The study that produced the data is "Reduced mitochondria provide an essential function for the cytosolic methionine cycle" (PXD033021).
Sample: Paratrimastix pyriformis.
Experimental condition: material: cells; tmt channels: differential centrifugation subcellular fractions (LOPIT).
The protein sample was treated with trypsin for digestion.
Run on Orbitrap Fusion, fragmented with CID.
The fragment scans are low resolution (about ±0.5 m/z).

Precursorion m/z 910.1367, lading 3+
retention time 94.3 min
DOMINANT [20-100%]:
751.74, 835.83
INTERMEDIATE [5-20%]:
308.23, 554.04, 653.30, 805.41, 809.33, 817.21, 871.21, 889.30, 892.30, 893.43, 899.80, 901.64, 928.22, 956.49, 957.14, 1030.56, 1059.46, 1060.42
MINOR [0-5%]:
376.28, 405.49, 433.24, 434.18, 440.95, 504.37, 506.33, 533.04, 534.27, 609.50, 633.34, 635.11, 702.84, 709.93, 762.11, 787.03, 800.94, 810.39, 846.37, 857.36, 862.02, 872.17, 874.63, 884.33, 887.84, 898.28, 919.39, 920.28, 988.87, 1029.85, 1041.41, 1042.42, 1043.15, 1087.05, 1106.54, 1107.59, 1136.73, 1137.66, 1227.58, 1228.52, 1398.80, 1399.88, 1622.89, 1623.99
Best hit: NVDDLLM(ox)GGGAPAPVAQPEAPAHAGK(tmt) (prob. 0.99)
Mods: oxidation on M7 and a TMT 6/10/11-plex tag on K26
Error: +1.1 ppm
Explained intensity: 59%
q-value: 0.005
Annotated peaks: 376.28 y1, 433.24 y2, 504.37 y3, 554.04 y9^2, 702.84 y12^2, 751.74 y13^2, 787.03 y14^2, 809.33 y6, 810.39 y6 iso1, 817.21 b7, 835.83 y15^2, 857.36 b8-NH3, 871.21 y16^2, 899.80 y17^2, 928.22 y18^2, 956.49 y19^2, 1041.41 b11-H2O, 1042.42 b11-NH3, 1059.46 b11, 1060.42 b11 iso1, 1106.54 y9, 1227.58 b13, 1228.52 b13 iso1, 1622.89 b17, 1623.99 b17 iso1